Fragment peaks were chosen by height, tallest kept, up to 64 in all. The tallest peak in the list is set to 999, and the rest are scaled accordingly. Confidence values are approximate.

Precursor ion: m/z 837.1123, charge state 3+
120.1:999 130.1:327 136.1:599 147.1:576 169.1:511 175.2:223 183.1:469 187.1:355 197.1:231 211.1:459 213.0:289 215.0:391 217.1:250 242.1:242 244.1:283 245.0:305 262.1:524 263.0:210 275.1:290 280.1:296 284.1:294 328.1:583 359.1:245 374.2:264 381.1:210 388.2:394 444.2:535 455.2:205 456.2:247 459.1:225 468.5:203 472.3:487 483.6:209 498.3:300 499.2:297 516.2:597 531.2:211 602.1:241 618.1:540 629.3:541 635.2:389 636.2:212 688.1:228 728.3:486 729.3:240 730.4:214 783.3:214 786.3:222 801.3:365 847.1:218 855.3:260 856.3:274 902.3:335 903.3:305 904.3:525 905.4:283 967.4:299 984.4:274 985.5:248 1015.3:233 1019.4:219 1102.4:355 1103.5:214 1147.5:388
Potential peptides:
* FNPIYPDPASLFYQQVLQLQK (prob. 0.99)
Modified residues: none; Bond coverage: 16 of 20; Residues the ladder does not order: F1-N2, P6-P8, L11-F12
Fragment assignments:
120.1 999 imm. F
130.1 327 ?
136.1 599 imm. Y
147.1 576 y1+
169.1 511 ?
175.2 223 ?
183.1 469 ?
187.1 355 ?
197.1 231 ?
211.1 459 ?
213.0 289 ?
215.0 391 ?
217.1 250 ?
242.1 242 ?
244.1 283 b2-H2O+
245.0 305 ?
262.1 524 b2+
263.0 210 ?
275.1 290 y2+
280.1 296 ?
284.1 294 ?
328.1 583 ?
359.1 245 b3+
374.2 264 ?
381.1 210 ?
388.2 394 y3+
444.2 535 ?
455.2 205 b4-NH3+
456.2 247 ?
459.1 225 ?
468.5 203 ?
472.3 487 b4+
483.6 209 ?
498.3 300 y4-H2O+
499.2 297 ?
516.2 597 y4+
531.2 211 ?
602.1 241 ?
618.1 540 ?
629.3 541 y5+
635.2 389 b5+
636.2 212 b5+ 13C
688.1 228 ?
728.3 486 y6+
729.3 240 y6+ 13C
730.4 214 ?
783.3 214 y13++
786.3 222 ?
801.3 365 ?
847.1 218 ?
855.3 260 ?
856.3 274 y7+
902.3 335 ?
903.3 305 ?
904.3 525 ?
905.4 283 ?
967.4 299 y8-NH3+
984.4 274 y8+
985.5 248 ?
1015.3 233 b9+
1019.4 219 y17++
1102.4 355 b10+
1103.5 214 b10+ 13C
1147.5 388 y9+

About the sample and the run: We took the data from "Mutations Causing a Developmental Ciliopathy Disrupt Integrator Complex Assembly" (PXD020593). Organisms in this study: Drosophila melanogaster and Homo sapiens. Sample conditions: strain: S2. The protease here was trypsin. Recorded on Orbitrap Fusion. MS2 resolution: low (0.5 m/z tolerance).